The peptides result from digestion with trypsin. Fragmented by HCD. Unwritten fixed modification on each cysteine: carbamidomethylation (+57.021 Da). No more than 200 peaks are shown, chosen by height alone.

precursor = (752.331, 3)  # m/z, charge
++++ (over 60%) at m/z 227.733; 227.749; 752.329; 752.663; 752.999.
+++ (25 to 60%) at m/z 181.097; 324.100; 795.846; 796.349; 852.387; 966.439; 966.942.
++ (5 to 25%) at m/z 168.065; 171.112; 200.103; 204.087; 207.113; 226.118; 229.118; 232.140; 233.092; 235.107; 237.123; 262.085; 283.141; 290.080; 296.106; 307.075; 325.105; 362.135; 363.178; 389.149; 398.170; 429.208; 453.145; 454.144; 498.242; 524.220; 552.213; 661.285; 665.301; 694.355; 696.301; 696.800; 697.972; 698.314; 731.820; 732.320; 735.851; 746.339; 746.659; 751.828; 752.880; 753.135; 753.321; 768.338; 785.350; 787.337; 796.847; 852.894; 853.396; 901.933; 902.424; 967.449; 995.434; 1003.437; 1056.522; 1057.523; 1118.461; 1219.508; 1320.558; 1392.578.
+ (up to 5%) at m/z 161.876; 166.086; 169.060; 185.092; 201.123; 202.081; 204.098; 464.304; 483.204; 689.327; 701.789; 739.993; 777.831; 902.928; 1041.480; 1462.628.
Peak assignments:
232.140	y2 +GR
181.097	y3²⁺ +E
498.242	y4 +H
1003.437	y8
1118.461	y9 +D
1219.508	y10 +T
1320.558	y11 +T
696.301	y12²⁺ +A
1462.628	y13 +A
731.820	y13²⁺
795.846	y15²⁺ +GA
852.387	y16²⁺ +L
901.933	y17²⁺ +V
966.439	y18²⁺ +E
697.972	y19³⁺ +C
324.100	b2 +YC
453.145	b3 +E
552.213	b4 +V
665.301	b5 +L
787.337	y15-NH3²⁺
296.106	a2
524.220	a4
746.339	prec-H2O³⁺
746.659	prec-NH3³⁺
752.329	prec³⁺
200.103	internal-GAA
389.149	internal-CEV
325.105	b2+i
696.800	y12²⁺+i
732.320	y13²⁺+i
752.663	prec³⁺+i
752.999	prec³⁺+2i
796.349	y15²⁺+i
796.847	y15²⁺+2i
852.894	y16²⁺+i
853.396	y16²⁺+2i
966.942	y18²⁺+i
967.449	y18²⁺+2i
Peptide candidates:
1) YCEVLGAAATTDYNNNHEGR - 0.99
Cleavages seen: 14 of 19; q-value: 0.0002